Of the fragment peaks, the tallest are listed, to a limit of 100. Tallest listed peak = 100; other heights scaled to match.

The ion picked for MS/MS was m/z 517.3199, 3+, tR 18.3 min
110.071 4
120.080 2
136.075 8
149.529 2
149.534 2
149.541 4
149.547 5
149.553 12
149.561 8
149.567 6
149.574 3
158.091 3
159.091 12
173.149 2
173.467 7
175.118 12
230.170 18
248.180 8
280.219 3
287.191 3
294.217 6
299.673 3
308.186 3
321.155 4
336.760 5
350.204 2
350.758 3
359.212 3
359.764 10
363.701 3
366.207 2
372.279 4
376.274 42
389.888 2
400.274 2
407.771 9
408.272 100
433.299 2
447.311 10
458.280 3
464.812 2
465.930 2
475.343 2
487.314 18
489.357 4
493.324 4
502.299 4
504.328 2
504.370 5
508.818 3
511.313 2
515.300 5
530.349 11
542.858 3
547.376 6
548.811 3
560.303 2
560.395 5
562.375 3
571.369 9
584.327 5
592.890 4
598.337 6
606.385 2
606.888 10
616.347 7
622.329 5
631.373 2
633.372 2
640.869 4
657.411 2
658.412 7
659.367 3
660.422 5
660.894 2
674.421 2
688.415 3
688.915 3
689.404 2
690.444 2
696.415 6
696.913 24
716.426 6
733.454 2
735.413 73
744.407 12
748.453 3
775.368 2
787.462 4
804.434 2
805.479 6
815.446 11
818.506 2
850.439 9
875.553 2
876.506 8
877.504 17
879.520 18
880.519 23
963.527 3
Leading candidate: (+229.16)-K(+229.16)IN(+0.98)LGVGAYR [0.99]
Mods: a TMT 6/10/11-plex tag on the N-terminus, a TMT 6/10/11-plex tag on K1 and deamidation on N3
Elemental formula: C65[13C]8H122N16[15N]2O18
Theoretical neutral mass: 1548.9394 Da
Precursor error: -1.0 ppm
Bond coverage: 9 of 9
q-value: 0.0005
Species: Chaetomium thermophilum
Measured neutral mass: 1548.938 Da
Order not shown by the fragments: none
Assignments:
  175.118 y1
  622.329 y6
  735.413 y7
  850.439 y8
  963.527 y9
  294.217 b1²⁺
  350.758 b2²⁺
  408.272 b3²⁺
  464.812 b4²⁺
  493.324 b5²⁺
  542.858 b6²⁺
  571.369 b7²⁺
  606.888 b8²⁺
  688.415 b9²⁺
  158.091 y1-NH3
  321.155 y2-NH3
  511.313 precursor-H2O³⁺
  136.075 imm. Y
  230.170 whole tag
  688.915 b9²⁺+i

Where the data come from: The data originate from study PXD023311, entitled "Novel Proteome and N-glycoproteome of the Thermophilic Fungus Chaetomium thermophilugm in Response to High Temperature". Taxon: Thermochaetoides thermophila. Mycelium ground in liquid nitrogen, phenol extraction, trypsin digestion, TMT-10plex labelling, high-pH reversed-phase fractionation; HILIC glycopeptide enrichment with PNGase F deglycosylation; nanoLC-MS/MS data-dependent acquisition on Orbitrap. Experimental condition: strain: CGMCC 3.17990; material: mycelium; medium: CCM medium; time: 3 days growth; temperature: 30, 50 and 55 °C mixed in one TMT set; fraction: 5. Protein digestion was performed with trypsin. These are HCD spectra acquired on Q Exactive Plus.